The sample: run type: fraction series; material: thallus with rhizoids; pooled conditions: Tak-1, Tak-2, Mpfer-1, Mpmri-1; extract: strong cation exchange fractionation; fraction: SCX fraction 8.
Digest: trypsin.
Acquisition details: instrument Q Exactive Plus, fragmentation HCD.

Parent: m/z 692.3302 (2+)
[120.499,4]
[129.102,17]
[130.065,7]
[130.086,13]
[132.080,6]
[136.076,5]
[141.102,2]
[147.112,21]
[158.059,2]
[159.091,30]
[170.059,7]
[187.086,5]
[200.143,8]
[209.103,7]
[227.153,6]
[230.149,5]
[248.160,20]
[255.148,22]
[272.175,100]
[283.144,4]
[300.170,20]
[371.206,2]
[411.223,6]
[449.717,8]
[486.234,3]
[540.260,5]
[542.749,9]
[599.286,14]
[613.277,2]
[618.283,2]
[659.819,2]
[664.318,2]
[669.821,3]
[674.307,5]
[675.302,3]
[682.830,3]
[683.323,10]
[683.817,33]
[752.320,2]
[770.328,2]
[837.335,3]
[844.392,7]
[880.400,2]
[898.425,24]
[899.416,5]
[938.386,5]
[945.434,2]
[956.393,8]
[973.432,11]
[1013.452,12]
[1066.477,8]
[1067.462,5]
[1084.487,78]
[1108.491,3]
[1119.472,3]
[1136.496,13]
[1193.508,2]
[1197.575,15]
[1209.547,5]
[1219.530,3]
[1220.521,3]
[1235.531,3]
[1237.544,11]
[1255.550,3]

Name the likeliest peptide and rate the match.
WIADSRDEYTK, 0.99

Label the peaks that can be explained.
y1 147.112, y2 248.160, y3 411.223, y4 540.260, y7 898.425, y7(2+) 449.717, y8 1013.452, y9 1084.487, y9(2+) 542.749, y10 1197.575, y10(2+) 599.286, b2 300.170, b3 371.206, b4 486.234, b7 844.392, b8 973.432, b9 1136.496, b10 1237.544, y1-H2O 129.102, y1-NH3 130.086, y2-H2O 230.149, y9-H2O 1066.477, y9-NH3 1067.462, b9-NH3 1119.472, b10-H2O 1219.530, b10-NH3 1220.521, a2 272.175, a8 945.434, a10 1209.547, prec-H2O(2+) 683.323, prec-NH3(2+) 683.817, Imm-Y 136.076, Imm-W 159.091

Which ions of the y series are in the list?
y1, y2, y3, y4, y7, y8, y9 and y10.

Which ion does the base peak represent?
What appears at m/z 272.175 is a2, namely the first 2 residues (WI), charge 1+, minus CO.